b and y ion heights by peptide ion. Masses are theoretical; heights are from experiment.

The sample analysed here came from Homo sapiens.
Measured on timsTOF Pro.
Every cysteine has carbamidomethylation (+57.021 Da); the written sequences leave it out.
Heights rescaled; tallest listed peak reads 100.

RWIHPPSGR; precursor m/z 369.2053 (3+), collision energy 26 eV
593.331 54 <b4>
513.278 42 <y5>
456.272 82 <b3>
416.225 51 <y4>
345.695 42 <b5²⁺>
343.188 100 <b2>
319.172 54 <y3>
257.143 54 <y5²⁺>
208.616 62 <y4²⁺>

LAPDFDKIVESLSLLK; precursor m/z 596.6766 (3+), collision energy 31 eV
1129.719 33 <y10>
1001.624 31 <y9>
888.540 37 <y8>
837.969 42 <y15²⁺>
802.451 100 <y14²⁺>
789.472 65 <y7>
787.398 29 <b7>
753.924 66 <y13²⁺>
696.411 27 <y12²⁺>
660.429 41 <y6>
573.397 40 <y5>
565.363 45 <y10²⁺>
460.313 38 <y4>
444.774 62 <y8²⁺>
395.239 44 <y7²⁺>
260.197 43 <y2>

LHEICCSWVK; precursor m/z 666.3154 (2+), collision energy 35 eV
1218.539 17 <y9>
1086.450 10 <b8>
1081.480 27 <y8>
952.438 29 <y7>
900.370 22 <b7>
839.354 16 <y6>
813.338 22 <b6>
679.323 30 <y5>
653.308 27 <b5>
519.293 21 <y4>
493.277 21 <b4>
432.261 35 <y3>
380.193 100 <b3>
251.150 76 <b2>
246.181 19 <y2>

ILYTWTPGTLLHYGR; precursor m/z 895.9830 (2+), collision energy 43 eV
1401.727 16 <y12>
1300.680 59 <y11>
1114.600 43 <y10>
1033.535 80 <b9>
1013.553 45 <y9>
916.500 46 <y8>
758.431 43 <y6>
677.366 38 <b5>
645.347 61 <y5>
532.263 30 <y4>
491.286 64 <b4>
395.204 100 <y3>
227.175 81 <b2>

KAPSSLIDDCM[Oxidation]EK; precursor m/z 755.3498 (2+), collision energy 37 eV
1310.560 74 <y11>
1234.544 38 <b11>
1213.508 14 <y10>
1126.475 100 <y9>
1087.509 46 <b10>
926.359 80 <y7>
813.275 35 <y6>
812.451 42 <b8>
698.248 88 <y5>
697.424 82 <b7>
584.340 91 <b6>
583.221 80 <y4>
423.191 78 <y3>

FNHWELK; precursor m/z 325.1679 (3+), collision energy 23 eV
714.299 89 <b5>
712.378 63 <y5>
575.319 98 <y4>
399.178 55 <b3>
389.239 12 <y3>
356.692 100 <y5²⁺>
260.197 85 <y2>

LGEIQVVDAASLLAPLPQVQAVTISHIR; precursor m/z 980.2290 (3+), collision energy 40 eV
1629.943 7 <y15>
1590.910 8 <b16>
1558.906 3 <y14>
1413.298 14 <y27²⁺>
1382.784 18 <b27²⁺>
1380.773 21 <b14>
1348.770 24 <y12>
1320.266 8 <y25²⁺>
1309.736 8 <b13>
1263.724 26 <y24²⁺>
1251.717 3 <y11>
1199.694 29 <y23²⁺>
1196.652 13 <b12>
1150.160 63 <y22²⁺>
1123.658 7 <y10>
1100.626 37 <y21²⁺>
1083.568 17 <b11>
1043.113 17 <y20²⁺>
1024.590 22 <y9>
1007.594 31 <y19²⁺>
996.536 24 <b10>
972.075 29 <y18²⁺>
928.559 27 <y17²⁺>
925.499 42 <b9>
896.531 25 <y8>
872.017 84 <y16²⁺>
854.462 19 <b8>
825.494 45 <y7>
815.475 69 <y15²⁺>
779.957 56 <y14²⁺>
739.435 46 <b7>
731.430 23 <y13²⁺>
726.426 35 <y6>
674.888 100 <y12²⁺>
640.366 68 <b6>
626.362 15 <y11²⁺>
625.378 22 <y5>
562.333 20 <y10²⁺>
541.298 73 <b5>
512.294 19 <y4>
448.769 46 <y8²⁺>
425.262 11 <y3>
413.251 29 <y7²⁺>
413.239 35 <b4>
300.155 35 <b3>
288.203 22 <y2>

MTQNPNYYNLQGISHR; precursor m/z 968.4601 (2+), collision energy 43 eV
1575.766 8 <y13>
1461.723 40 <y12>
1424.626 19 <b12>
1364.671 48 <y11>
1250.628 25 <y10>
1239.546 18 <b10>
1087.564 35 <y9>
1012.419 48 <b8>
924.501 26 <y8>
849.356 52 <b7>
810.458 37 <y7>
697.374 78 <y6>
686.293 36 <b6>
572.250 17 <b5>
569.315 93 <y5>
512.294 37 <y4>
475.197 55 <b4>
399.210 100 <y3>
361.154 49 <b3>
312.178 54 <y2>

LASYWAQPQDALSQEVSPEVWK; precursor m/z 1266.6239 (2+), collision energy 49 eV
1487.738 15 <y13>
1301.674 46 <y11>
1188.589 51 <y10>
1101.557 65 <y9>
973.499 37 <y8>
917.452 32 <b8>
844.456 56 <y7>
820.399 87 <b7>
745.388 83 <y6>
692.340 78 <b6>
658.356 100 <y5>
621.303 55 <b5>
561.303 46 <y4>
435.224 30 <b4>
432.261 88 <y3>
333.192 80 <y2>

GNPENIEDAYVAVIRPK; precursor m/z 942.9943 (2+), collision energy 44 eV
1373.779 22 <y12>
1260.695 21 <y11>
1131.652 24 <y10>
1016.625 18 <y9>
945.588 45 <y8>
940.401 55 <b9>
869.364 9 <b8>
782.525 28 <y7>
754.337 40 <b7>
683.456 25 <y6>
625.294 44 <b6>
612.419 54 <y5>
513.351 87 <y4>
512.210 100 <b5>
400.267 60 <y3>
398.167 49 <b4>
244.166 63 <y2>

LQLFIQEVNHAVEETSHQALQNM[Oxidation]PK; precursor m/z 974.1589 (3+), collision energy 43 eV
1283.621 45 <y22²⁺>
1210.087 76 <y21²⁺>
1153.545 48 <y20²⁺>
1089.516 48 <y19²⁺>
1088.045 73 <b19²⁺>
1052.526 81 <b18²⁺>
988.497 60 <b17²⁺>
975.460 13 <y17²⁺>
945.482 30 <y8>
817.424 31 <y7>
635.814 84 <y11²⁺>
615.386 35 <b5>
502.302 49 <b4>
391.201 53 <y3>
355.234 100 <b3>
253.126 60 <y4²⁺>
242.150 58 <b2>